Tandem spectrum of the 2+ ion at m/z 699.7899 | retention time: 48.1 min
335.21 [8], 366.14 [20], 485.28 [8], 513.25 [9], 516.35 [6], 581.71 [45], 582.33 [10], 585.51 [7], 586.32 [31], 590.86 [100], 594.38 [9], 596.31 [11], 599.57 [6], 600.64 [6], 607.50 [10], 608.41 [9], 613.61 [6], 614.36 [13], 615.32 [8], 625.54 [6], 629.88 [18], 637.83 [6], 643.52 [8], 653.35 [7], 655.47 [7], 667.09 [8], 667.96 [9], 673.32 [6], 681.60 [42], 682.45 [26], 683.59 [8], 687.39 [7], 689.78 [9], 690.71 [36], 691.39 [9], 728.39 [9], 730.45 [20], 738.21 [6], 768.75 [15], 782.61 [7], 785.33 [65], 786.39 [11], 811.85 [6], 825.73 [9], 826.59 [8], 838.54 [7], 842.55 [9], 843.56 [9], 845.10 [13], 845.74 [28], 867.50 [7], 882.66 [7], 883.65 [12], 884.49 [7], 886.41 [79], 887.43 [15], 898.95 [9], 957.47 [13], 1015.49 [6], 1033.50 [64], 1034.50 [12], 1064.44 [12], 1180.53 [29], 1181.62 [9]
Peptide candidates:
1) SMFFTGM[Oxidation]DMSTK: 75%
2) SMFFTGMDM[Oxidation]STK: 25%
Neutral mass: 1397.565 Da
Assignments for the first candidate: y3 335.21, y6 728.39, y7 785.33, y8 886.41, y9 1033.50, y10 1180.53, y10++ 590.86, b3 366.14, b4 513.25, b5 614.36, b9 1064.44, y9-H2O 1015.49, b5-H2O 596.31, b6-H2O 653.35, a4 485.28, a5 586.32, parent-H2O++ 690.71, y7 isotope 786.39, y8 isotope 887.43, y9 isotope 1034.50, y10 isotope 1181.62

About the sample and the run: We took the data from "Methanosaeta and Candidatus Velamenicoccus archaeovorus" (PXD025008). Experimental condition: run type: fraction series; organism: Methanosaeta and Candidatus Velamenicoccus archaeovorus (enrichment culture); material: cells; medium: methanogenic medium with limonene as carbon source; extract: 10 000 S pellet (10kS cells); fraction: gel slice 04. Protease for the digest: trypsin. Instrument = LTQ Orbitrap Velos; fragmentation = CID. Fragment m/z values are accurate only to about 0.5.